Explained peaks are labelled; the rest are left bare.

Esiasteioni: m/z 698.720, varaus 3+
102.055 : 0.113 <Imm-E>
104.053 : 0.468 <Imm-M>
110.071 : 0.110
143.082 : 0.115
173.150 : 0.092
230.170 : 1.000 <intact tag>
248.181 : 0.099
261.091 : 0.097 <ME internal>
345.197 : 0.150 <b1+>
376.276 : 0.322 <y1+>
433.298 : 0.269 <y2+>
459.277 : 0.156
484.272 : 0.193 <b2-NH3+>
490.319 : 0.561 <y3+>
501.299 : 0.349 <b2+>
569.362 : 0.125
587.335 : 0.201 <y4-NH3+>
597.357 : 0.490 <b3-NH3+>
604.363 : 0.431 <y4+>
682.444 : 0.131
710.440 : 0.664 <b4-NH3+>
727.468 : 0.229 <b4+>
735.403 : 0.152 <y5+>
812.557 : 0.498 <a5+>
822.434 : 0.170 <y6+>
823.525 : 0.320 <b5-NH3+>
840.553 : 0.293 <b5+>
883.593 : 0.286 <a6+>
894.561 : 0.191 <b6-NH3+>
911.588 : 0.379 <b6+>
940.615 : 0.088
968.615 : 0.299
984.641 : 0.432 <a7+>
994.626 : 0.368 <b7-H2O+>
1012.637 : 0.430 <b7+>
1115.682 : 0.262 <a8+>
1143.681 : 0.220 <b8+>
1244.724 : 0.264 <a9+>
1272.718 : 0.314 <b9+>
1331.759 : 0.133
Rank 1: [TMT6plex]-DRLLLATMESMNGGK[TMT6plex] (99%)
Modifications: a TMT 6/10/11-plex tag on the N-terminus and a TMT 6/10/11-plex tag on K15
Chemical formula: C83[13C]8H158N22[15N]2O27S2
Share of listed intensity explained: 88%
Backbone bonds with an ion: 13 of 14
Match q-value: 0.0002
Source protein: Aldehyde dehydrogenase 1A1 (ALDH1A1, P00352)
Position in protein: 99-113
Order not fixed by the main ion series: none

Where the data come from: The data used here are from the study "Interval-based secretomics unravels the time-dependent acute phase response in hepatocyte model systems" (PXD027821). Source species: Homo sapiens. The sample: material: secretome (cell culture supernatant). Enzymatic digestion was performed using trypsin. Spectra from Q Exactive.